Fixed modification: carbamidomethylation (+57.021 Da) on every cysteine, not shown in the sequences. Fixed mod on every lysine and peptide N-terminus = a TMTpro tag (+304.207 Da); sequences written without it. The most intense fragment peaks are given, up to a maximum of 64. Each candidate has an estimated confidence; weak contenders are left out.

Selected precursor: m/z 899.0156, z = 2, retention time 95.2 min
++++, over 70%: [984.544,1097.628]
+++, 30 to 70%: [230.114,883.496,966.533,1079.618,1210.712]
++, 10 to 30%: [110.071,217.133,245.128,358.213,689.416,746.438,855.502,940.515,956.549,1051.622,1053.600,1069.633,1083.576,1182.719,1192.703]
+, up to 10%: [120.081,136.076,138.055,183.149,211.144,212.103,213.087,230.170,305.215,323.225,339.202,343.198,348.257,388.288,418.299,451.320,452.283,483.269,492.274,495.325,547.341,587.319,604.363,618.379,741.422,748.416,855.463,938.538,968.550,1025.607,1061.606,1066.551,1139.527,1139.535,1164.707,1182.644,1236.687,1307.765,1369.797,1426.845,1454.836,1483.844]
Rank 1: LEAAGHTLIPFLPN 99%
Molecular formula: C78[13C]7H134N18[15N]2O22 | Monoisotopic mass: 1796.0157 Da | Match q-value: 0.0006 | Protein match: Fatty-acid amide hydrolase 1 (Faah, P97612) | Residues: 353-366 | Species: Rattus norvegicus | Peptide ends: one end was not made by the enzyme | Order not fixed by the main ion series: P13-N14
Interpreted peaks:
- 230.114: y2
- 343.198: y3
- 587.319: y5
- 418.299: b1
- 547.341: b2
- 618.379: b3
- 689.416: b4
- 746.438: b5
- 883.496: b6
- 984.544: b7
- 1097.628: b8
- 1210.712: b9
- 1307.765: b10
- 1454.836: b11
- 212.103: y2-H2O
- 213.087: y2-NH3
- 966.533: b7-H2O
- 1079.618: b8-H2O
- 1192.703: b9-H2O
- 855.502: a6
- 956.549: a7
- 1069.633: a8
- 1182.719: a9
- 1426.845: a11
- 183.149: int. IP-CO
- 211.144: int. IP
- 217.133: int. PF-CO
- 245.128: int. PF
- 358.213: int. IPF
- 110.071: immonium H
- 120.081: immonium F
- 305.215: intact tag

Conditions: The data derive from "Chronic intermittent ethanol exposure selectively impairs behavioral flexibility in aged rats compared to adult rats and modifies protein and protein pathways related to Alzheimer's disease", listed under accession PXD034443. Organism(s): Rattus norvegicus. The peptides result from digestion with trypsin. Instrument of acquisition: Q Exactive HF.